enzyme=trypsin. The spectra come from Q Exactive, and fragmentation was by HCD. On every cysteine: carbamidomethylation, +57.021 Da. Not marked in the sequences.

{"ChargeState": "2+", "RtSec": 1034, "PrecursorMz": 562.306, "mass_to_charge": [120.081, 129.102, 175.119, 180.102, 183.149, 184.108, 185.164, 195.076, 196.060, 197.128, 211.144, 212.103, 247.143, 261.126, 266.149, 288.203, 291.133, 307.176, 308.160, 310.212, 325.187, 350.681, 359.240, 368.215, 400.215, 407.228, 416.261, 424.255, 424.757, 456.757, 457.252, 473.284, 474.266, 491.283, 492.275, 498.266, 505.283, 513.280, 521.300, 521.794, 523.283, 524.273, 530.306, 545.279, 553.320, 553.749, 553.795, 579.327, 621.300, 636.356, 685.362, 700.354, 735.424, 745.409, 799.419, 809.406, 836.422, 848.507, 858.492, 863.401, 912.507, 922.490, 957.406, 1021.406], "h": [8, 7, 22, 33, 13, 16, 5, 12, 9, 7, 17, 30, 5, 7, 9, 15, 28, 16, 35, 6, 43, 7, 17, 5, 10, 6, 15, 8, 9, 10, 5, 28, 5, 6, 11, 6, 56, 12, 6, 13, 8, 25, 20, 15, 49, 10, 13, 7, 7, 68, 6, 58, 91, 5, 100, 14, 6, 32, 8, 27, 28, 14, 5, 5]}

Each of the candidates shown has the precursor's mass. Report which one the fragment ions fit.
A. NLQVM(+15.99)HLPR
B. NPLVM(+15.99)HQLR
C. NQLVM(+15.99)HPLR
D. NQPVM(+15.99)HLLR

(B)

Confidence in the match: confident
Annotated peaks:
799.42 y6
735.42 y6-CH4SO
636.36 y5-CH4SO
700.35 y5
505.28 y8 2+
553.32 y4
325.19 b3
308.16 b3-NH3
848.51 y7-CH4SO
212.10 b2
473.28 y8-CH4SO 2+
912.51 y7
175.12 y1
530.31 p-CH4SO 2+
211.14 internal PL
307.18 b3-H2O
184.11 a2
288.20 y2
416.26 y3
553.80 p-NH3 2+
183.15 internal PL-CO
195.08 b2-NH3
456.76 y7 2+
400.22 y6 2+
424.76 y7-CH4SO 2+
424.26 b4
350.68 y5 2+
407.23 b4-NH3
310.21 internal PLV
368.22 y6-CH4SO 2+